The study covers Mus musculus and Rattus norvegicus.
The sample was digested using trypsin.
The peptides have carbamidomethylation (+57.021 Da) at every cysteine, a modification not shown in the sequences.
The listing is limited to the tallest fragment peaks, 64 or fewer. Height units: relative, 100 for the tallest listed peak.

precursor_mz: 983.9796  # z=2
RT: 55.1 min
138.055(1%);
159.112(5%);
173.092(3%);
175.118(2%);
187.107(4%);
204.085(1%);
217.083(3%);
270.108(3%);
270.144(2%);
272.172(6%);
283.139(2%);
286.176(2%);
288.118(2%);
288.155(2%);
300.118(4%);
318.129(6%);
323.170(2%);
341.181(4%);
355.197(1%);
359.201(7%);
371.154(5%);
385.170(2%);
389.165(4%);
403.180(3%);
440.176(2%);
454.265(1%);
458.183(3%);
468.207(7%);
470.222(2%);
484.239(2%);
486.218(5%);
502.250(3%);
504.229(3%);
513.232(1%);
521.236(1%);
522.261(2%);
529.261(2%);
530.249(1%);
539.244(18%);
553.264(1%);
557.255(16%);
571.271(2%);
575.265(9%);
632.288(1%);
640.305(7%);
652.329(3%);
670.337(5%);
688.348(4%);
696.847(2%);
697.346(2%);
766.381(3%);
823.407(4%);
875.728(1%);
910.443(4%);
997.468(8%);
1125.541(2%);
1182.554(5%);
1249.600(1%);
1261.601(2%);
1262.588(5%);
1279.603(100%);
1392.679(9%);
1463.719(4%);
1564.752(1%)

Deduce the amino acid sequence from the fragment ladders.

A neutral mass of 1965.945 Da follows from the precursor at m/z 983.9796 with charge 2+.

Reading the y ions from the C-terminus, with water plus a proton (19.018) as the start:
y1 175.118: +156.100 = R
y2 272.172: +97.054 = P
y3 359.201: +87.029 = S
y4 522.261: +163.060 = Y
y6 766.381: +244.120 = a gap consistent with F + P, or L/I + M
y7 823.407: +57.026 = G
y8 910.443: +87.036 = S
y9 997.468: +87.025 = S
y10 1125.541: +128.073 = Q
y11 1182.554: +57.013 = G
y12 1279.603: +97.049 = P
y13 1392.679: +113.076 = L/I
y14 1463.719: +71.040 = A
y15 1564.752: +101.033 = T
What remains between the final y ion and the whole peptide (MH+)? 402.20 = a gap, left open

b series, read from the N-terminus, starting from a proton (1.007):
b2 187.107: +186.100 = a gap consistent with S + V
b3 288.155: +101.048 = T
b4 403.180: +115.025 = D
b5 504.229: +101.049 = T
b6 575.265: +71.036 = A
b7 688.348: +113.083 = L/I

That gives [186.100]TDTALPGQSSG[244.120]YSPR; these steps do not settle the rest. Read L as L or I.

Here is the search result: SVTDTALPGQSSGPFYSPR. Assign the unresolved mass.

Gap 186.100 -> SV (186.100)
Gap 244.120 -> PF (244.121)
The peptide's calculated mass is 1965.943 Da.

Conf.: 0.99
Matched peaks: 159.112 -> a2 | 173.092 -> int. TA | 175.118 -> y1 | 187.107 -> b2 | 217.083 -> int. TD | 270.108 -> int. DTA-H2O | 270.144 -> b3-H2O | 272.172 -> y2 | 283.139 -> int. PGQ | 286.176 -> int. TAL | 288.118 -> int. DTA | 288.155 -> b3 | 300.118 -> int. TDT-H2O | 318.129 -> int. TDT | 359.201 -> y3 | 385.170 -> b4-H2O | 389.165 -> int. TDTA | 403.180 -> b4 | 486.218 -> b5-H2O | 504.229 -> b5 | 522.261 -> y4 | 557.255 -> b6-H2O | 575.265 -> b6 | 640.305 -> y12^2+ | 670.337 -> b7-H2O | 688.348 -> b7 | 696.847 -> y13^2+ | 697.346 -> y13^2+ isotope | 766.381 -> y6 | 823.407 -> y7 | 910.443 -> y8 | 997.468 -> y9 | 1125.541 -> y10 | 1182.554 -> y11 | 1261.601 -> y12-H2O | 1262.588 -> y12-NH3 | 1279.603 -> y12 | 1392.679 -> y13 | 1463.719 -> y14 | 1564.752 -> y15